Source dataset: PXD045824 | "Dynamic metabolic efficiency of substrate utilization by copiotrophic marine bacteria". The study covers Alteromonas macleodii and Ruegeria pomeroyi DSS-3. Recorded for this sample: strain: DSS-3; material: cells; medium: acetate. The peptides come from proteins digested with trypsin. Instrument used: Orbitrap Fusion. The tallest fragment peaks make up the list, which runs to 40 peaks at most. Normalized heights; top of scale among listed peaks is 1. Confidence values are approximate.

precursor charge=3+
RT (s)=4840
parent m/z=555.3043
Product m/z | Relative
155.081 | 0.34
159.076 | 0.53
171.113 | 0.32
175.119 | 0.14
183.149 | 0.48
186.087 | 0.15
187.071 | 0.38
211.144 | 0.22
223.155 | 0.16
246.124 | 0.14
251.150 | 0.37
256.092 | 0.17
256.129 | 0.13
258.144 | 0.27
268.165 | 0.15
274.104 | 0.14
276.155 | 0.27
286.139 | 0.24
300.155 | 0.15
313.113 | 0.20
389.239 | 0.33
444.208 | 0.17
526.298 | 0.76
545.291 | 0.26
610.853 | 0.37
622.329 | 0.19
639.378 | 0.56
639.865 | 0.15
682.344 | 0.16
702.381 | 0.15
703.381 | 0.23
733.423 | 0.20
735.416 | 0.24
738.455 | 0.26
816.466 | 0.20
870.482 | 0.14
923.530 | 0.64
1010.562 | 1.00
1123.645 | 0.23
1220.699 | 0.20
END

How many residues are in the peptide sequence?
Its length is 16 residues.

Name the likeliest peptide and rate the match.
{"IGDTGPLSGQVIHIEK": 0.99}

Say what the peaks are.
- y2, 276.16
- y3, 389.24
- y4, 526.30
- y5, 639.38
- y6, 738.46
- y8, 923.53
- y9, 1010.56
- y10, 1123.65
- y11, 1220.70
- y11++, 610.85
- b2, 171.11
- b3, 286.14
- b5, 444.21
- a3, 258.14
- int GP, 155.08
- int TG, 159.08
- int PL-CO, 183.15
- int GQ, 186.09
- int PL, 211.14
- int IH-CO, 223.16
- int IH, 251.15
- int GDT-H2O, 256.09
- int TGP, 256.13
- int GPL, 268.17
- int GDT, 274.10

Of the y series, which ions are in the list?
y2, y3, y4, y5, y6, y8, y9, y10 and y11.